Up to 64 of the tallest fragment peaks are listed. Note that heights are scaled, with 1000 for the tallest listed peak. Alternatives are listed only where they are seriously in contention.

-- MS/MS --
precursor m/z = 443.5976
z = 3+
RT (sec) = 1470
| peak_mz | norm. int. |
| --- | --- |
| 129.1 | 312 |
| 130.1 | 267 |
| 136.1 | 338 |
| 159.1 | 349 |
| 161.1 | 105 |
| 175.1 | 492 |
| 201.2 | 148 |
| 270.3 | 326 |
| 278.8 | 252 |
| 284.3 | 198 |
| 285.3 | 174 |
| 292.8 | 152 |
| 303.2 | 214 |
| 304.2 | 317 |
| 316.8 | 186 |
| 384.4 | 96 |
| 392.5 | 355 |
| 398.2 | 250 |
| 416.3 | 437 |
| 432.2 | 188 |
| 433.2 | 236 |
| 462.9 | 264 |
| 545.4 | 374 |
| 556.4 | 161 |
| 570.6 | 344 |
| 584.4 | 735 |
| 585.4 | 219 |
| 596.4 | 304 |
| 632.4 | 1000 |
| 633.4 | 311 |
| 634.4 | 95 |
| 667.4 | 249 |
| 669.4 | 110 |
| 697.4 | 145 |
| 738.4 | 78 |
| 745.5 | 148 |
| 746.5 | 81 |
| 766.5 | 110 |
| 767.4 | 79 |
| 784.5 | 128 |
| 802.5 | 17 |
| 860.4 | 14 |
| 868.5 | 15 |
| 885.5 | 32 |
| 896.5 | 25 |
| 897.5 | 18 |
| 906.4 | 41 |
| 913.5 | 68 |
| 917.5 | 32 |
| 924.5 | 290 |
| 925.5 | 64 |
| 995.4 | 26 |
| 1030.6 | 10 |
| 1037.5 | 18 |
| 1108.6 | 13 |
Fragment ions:
mz,ion
175.1,y1 +R
303.2,y2 +K
416.3,y3 +L
545.4,y4 +E
632.4,y5 +S
316.8,y5^2
745.5,y6 +L
398.2,b3 +QRL
584.4,b4 +W
292.8,b4^2
697.4,b5 +L
784.5,b6 +S
392.5,b6^2
913.5,b7 +E
766.5,b6-18
896.5,b7-17
556.4,a4
885.5,a7
159.1,Imm-W
585.4,b4 M+1
633.4,y5 M+1
746.5,y6 M+1
897.5,b7-17 M+1
Leading candidate: QRLWLSELKR
Confidence: high, 99%
Modifications: none
Chemical formula: C60H101N19O15
Calculated monoisotopic mass: 1327.7725 Da
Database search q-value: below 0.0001
Source protein: NEDD4-binding protein 3 (N4bp3, Q8C7U1)
Species: Mus musculus
Precursor neutral mass: 1327.771 Da
Order not fixed by the main ion series: Q1-L3

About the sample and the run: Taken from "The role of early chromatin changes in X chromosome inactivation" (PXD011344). Sample species: Mus musculus. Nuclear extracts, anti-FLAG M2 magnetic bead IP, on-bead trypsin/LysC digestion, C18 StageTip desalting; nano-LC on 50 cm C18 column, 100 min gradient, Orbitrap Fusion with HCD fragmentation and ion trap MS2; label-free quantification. Conditions of this sample: strain: TX1072 female embryonic stem cell line or derived clone; material: embryonic stem cell nuclear extract; extract: anti-FLAG immunoprecipitation, on-bead digest. Digest: trypsin. The mass spectrometer used was Orbitrap Fusion, with HCD as the fragmentation method. Fragment tolerance: 0.5 m/z.